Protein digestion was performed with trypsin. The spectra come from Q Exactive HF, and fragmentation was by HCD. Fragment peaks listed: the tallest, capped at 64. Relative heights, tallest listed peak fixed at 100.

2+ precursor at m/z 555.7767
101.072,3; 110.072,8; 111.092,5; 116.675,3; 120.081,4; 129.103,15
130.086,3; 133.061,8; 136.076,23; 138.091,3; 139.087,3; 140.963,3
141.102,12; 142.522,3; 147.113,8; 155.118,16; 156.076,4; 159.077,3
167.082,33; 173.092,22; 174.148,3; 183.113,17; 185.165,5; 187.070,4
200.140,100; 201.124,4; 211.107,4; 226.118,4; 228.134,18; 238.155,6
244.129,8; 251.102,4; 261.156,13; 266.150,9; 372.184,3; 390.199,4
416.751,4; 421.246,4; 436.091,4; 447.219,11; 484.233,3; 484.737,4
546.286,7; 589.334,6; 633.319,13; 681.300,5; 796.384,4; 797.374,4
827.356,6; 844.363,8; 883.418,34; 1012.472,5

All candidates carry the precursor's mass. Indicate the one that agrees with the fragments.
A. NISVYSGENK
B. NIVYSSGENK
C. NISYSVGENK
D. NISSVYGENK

C. In terms of matched b and y ions, the counts are 7 for A, 6 for B, 9 for C and 7 for D.

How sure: confident, 99%
Ions assigned: 129.10 is y1-H2O; 130.09 is y1-NH3; 136.08 is immonium Y; 147.11 is y1; 159.08 is int(GE-CO); 183.11 is int(IS-H2O); 187.07 is int(GE); 200.14 is a2; 201.12 is int(IS); 211.11 is b2-NH3; 228.13 is b2; 244.13 is y2-NH3; 251.10 is int(SY); 261.16 is y2; 372.18 is y3-H2O; 390.20 is y3; 447.22 is y4; 546.29 is y5; 633.32 is y6; 796.38 is y7; 883.42 is y8